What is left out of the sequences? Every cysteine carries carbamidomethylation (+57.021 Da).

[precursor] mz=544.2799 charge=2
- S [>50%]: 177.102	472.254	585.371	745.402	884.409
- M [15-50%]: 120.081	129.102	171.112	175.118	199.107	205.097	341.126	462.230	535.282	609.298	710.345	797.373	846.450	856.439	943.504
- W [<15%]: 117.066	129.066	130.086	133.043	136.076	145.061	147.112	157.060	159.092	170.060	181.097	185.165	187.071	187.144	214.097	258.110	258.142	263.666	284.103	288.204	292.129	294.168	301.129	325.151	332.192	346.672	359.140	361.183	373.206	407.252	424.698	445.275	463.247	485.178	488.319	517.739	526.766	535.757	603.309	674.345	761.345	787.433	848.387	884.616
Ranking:
* GSPTCPSLLR: high, 99%
Chemical formula: C45H78N14O15S
Calculated mass: 1086.5492 Da
Explained intensity: 39%
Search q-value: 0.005
Protein match: WD repeat-containing protein 81 (Wdr81, A0A9J7GD94)
Peaks accounted for:
117.066 a2
133.043 imm C(cam)
145.061 b2
175.118 y1
288.204 y2
325.151 b4-H2O
341.126 PTC-H2O internal
359.140 PTC internal
373.206 y6++
463.247 y8-H2O++
472.254 y8++
485.178 b5-H2O
488.319 y4
585.371 y5
745.402 y6
846.450 y7
943.504 y8
Further peaks fit a co-eluting peptide: GFSSTFTGER (2+, m/z 544.75): b2 205.097, b3 292.129, y3 361.183, y4 462.230, y5 609.298, y6 710.345, y7 797.373, y8 884.409

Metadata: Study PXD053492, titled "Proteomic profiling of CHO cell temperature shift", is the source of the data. The sample was obtained from Cricetulus griseus. The peptides come from proteins digested with trypsin. Spectra were acquired by HCD fragmentation; the instrument was Orbitrap Eclipse.